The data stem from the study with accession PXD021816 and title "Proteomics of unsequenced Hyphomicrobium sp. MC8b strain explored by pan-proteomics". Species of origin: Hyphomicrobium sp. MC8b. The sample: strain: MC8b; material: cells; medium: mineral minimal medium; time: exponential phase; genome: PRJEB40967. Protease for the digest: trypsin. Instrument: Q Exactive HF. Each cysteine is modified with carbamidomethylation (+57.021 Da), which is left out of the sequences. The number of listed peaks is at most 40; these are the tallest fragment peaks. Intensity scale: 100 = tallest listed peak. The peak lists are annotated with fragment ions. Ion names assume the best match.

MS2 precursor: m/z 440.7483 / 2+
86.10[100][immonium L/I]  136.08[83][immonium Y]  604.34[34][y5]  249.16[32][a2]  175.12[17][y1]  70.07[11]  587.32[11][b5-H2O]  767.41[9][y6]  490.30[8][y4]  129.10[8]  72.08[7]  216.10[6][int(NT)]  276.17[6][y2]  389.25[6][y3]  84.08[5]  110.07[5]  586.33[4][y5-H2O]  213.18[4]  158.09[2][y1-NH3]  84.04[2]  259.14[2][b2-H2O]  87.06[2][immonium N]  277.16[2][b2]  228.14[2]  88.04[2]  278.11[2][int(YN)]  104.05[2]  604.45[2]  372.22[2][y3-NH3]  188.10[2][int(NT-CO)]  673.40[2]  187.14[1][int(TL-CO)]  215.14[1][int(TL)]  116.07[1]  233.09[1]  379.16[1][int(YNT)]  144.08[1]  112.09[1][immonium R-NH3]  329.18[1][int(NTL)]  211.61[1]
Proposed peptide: LYNTLTR [secure, 99%]
Modifications: none
Elemental formula: C39H65N11O12
Monoisotopic mass: 879.4814 Da
Precursor error: +0.7 ppm
Backbone bonds with an ion: 6 of 6
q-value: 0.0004
Observed mass: 879.482 Da